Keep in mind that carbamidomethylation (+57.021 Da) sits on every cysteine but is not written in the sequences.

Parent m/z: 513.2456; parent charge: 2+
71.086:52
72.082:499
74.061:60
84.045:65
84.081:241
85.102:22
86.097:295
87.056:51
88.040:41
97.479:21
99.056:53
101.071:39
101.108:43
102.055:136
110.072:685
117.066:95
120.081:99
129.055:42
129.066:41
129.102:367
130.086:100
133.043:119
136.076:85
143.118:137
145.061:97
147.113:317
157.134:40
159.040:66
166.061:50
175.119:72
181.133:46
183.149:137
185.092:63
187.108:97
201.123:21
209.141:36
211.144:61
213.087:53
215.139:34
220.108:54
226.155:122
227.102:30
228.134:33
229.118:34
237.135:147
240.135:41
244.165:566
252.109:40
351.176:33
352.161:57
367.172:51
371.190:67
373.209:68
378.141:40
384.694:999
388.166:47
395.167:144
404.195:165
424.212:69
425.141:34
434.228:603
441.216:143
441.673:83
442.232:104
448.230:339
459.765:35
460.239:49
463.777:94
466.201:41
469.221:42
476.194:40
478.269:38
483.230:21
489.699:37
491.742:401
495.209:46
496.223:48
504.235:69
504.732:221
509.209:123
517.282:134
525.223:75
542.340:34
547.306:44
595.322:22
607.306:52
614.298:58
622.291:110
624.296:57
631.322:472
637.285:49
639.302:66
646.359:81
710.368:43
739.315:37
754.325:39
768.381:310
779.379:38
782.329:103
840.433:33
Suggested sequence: [Carbamyl]-DVHNLCPK (confidence 99%)
Formula: C42H68N14O14S | Precursor mass error: +0.6 ppm | Share of listed intensity explained: 63% | Backbone bonds with an ion: 7 of 7 | Protein match: Transcription initiation factor TFIID subunit 2 (TAF2, Q6P1X5) | Residues: 762-769 | Organism: Homo sapiens | Precursor neutral mass: 1024.477 Da | Order taken from the database: none
Identified fragments:
  147.113 y1 +K
  244.165 y2 +P
  404.195 y3 +C
  517.282 y4 +L
  631.322 y5 +N
  768.381 y6 +H
  384.694 y6^2
  434.228 y7^2 +V
  159.040 b1 +[Carbamyl]-D
  395.167 b3 +VH
  509.209 b4 +N
  622.291 b5 +L
  782.329 b6 +C
  129.102 y1-H2O
  130.086 y1-NH3
  226.155 y2-H2O
  614.298 y5-NH3
  367.172 a3
  754.325 a6
  504.235 prec-H2O^2
  504.732 prec-NH3^2
  209.141 VH-CO internal
  228.134 NL internal
  237.135 VH internal
  252.109 HN internal
  351.176 VHN internal
  388.166 NLC internal
  525.223 HNLC internal
  72.082 imm V
  84.081 imm K-NH3
  86.097 imm L/I
  87.056 imm N
  88.040 imm D
  101.108 imm K
  110.072 imm H
  133.043 imm C(cam)

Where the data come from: The sample derives from Homo sapiens. Recorded for this sample: strain: U2OS; treatment: hydroxyurea; time: 2 h; extract: His10-SUMO-2 conjugate purification (denaturing). Digested with trypsin. Fragmentation was carried out by HCD.